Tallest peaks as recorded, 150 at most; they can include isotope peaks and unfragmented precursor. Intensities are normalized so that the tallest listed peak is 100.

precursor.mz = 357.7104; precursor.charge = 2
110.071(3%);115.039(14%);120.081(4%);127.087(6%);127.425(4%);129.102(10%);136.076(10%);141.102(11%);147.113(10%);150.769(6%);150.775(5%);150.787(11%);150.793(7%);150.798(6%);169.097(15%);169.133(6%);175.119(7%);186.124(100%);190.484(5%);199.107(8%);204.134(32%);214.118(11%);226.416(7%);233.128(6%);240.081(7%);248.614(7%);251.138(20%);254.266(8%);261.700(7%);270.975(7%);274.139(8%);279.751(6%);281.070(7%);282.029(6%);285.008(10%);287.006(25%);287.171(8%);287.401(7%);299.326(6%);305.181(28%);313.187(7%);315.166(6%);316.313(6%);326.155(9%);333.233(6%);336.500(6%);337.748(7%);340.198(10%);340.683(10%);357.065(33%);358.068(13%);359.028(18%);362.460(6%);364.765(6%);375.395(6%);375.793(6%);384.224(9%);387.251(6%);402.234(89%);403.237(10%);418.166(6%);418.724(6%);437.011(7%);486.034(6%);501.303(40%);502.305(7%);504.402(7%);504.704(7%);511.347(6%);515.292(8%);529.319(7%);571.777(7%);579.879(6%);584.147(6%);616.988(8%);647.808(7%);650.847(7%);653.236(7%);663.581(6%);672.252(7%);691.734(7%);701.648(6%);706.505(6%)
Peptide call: NVVPTGK [99%]
Modified residues: none; Calculated monoisotopic mass: 713.4072 Da; Precursor error: -1.3 ppm; Intensity explained: 39%; Bond coverage: 5 of 6; Measured neutral mass: 713.406 Da; Stretches of unproven order: N1-V2
Annotated peaks: 129.102: y1-18, 147.113: y1, 186.124: a2, 204.134: y2, 214.118: b2, 287.171: y3-18, 305.181: y3, 313.187: b3, 384.224: y4-18, 402.234: y4, 403.237: y4 13C, 501.303: y5, 502.305: y5 13C

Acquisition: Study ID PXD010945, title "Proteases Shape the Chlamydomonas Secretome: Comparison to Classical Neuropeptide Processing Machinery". Sampled organism(s): Chlamydomonas reinhardtii. enzyme=trypsin. The measurements were made on Orbitrap Fusion.